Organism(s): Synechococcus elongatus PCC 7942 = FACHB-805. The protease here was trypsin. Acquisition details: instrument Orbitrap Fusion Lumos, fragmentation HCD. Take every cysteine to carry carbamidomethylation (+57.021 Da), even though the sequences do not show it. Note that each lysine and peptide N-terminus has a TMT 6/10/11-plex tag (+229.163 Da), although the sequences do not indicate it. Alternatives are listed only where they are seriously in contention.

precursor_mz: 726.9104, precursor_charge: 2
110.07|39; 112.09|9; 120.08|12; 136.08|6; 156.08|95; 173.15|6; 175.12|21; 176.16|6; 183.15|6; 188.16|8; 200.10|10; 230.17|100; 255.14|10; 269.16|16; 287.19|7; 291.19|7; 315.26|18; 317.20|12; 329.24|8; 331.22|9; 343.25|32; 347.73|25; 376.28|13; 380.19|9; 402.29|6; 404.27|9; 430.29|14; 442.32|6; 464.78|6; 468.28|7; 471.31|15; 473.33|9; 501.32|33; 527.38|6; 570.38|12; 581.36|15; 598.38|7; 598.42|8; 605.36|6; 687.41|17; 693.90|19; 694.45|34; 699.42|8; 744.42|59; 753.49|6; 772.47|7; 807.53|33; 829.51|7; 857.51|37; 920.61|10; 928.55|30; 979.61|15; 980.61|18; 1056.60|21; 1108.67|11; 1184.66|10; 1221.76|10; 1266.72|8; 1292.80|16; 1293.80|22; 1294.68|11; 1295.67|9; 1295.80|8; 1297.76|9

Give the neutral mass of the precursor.
M = (m/z − 1.00728) × 2 = 1451.806 Da.

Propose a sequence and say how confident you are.
SIAWGIAQQLH
Reliability: 0.99

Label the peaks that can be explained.
110.07 imm(H), 156.08 y1, 230.17 whole tag, 269.16 y2, 317.20 b1, 380.19 y3-17, 402.29 a2, 430.29 b2, 473.33 a3, 501.32 b3, 687.41 b4, 744.42 b5, 829.51 a6, 857.51 b6, 928.55 b7, 1056.60 b8, 1184.66 b9, 1297.76 b10

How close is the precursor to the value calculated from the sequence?
Expected m/z 726.9117; deviation -1.7 ppm.